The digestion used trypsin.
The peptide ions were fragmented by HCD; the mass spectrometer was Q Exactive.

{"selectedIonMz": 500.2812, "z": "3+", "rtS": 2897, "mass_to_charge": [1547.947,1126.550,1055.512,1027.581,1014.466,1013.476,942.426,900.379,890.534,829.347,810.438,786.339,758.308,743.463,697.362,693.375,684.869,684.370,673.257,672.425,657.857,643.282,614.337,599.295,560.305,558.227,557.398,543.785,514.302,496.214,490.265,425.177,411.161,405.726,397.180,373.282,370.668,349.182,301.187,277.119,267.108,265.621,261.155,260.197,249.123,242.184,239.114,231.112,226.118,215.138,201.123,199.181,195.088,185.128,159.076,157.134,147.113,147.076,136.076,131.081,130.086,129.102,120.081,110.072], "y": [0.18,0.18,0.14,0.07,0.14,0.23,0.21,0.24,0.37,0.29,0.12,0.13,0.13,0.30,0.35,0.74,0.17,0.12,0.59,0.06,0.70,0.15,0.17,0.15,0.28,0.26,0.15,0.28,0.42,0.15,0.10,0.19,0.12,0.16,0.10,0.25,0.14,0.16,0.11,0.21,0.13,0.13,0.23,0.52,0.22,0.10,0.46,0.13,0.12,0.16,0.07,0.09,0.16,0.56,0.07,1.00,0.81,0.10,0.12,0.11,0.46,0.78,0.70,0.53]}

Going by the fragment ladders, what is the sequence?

Precursor: m/z 500.2812; charge: 3+; neutral mass: 1497.822 Da.

y ions: C-terminus first, starting mass water plus a proton (19.018):
y1 147.113: +128.095 = K
y2 260.197: +113.084 = L/I
y3 373.282: +113.085 = L/I
y5 557.398: +184.116 = perhaps A + L/I (order unknown)
y6 672.425: +115.027 = D
y7 743.463: +71.038 = A
y8 890.534: +147.071 = F
y9 1027.581: +137.047 = H
What remains between the final y ion and the whole peptide (MH+)? 471.25 = a gap, left open

Take a proton (1.007) as the start and read the b series from the N-terminus:
b2 185.128: +184.121 = perhaps A + L/I (order unknown)
b? 942.426: +757.298 = a gap, left open
b? 1013.476: +71.050 = A
b? 1126.550: +113.074 = L/I
Spacing between the final b ion and MH+ minus water: 354.27 = a gap, left open

Joining the ladders at b 185.128 and y 1027.581: 287.13 = perhaps M + R, or T + W (order unknown)

Reading, N- to C-terminus: [gap 184.121][gap 287.13]HFADALLLK (unresolved stretches are given as masses). Any L could be I.

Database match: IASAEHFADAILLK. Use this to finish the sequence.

184.121 = IA (calculated 184.121)
287.13 = SAE (calculated 287.112)
Whole peptide: calculated 1497.819 Da, measured 1497.822.

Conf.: 0.99
Ions assigned:
y1	147.113
y2	260.197
y3	373.282
y5	557.398
y6	672.425
y7	743.463
y8	890.534
y9	1027.581
y9^2+	514.302
y11^2+	614.337
y12^2+	657.857
y13^2+	693.375
b2	185.128
b9	942.426
b10	1013.476
b11	1126.550
y1-H2O	129.102
y1-NH3	130.086
y2-H2O	242.184
y13-H2O^2+	684.370
y13-NH3^2+	684.869
a2	157.134
int AS-CO	131.081
int AS	159.076
int EH	267.108
int SAEH	425.177
immonium H	110.072
immonium F	120.081
Probable co-eluting peptide: THGDFDLEFEIHGLENK/4 at m/z 500.99, with b2 239.114, y2 261.155, b4 411.161, b5 558.227, y5 560.305, b6 673.257, y6 697.362, b7 786.339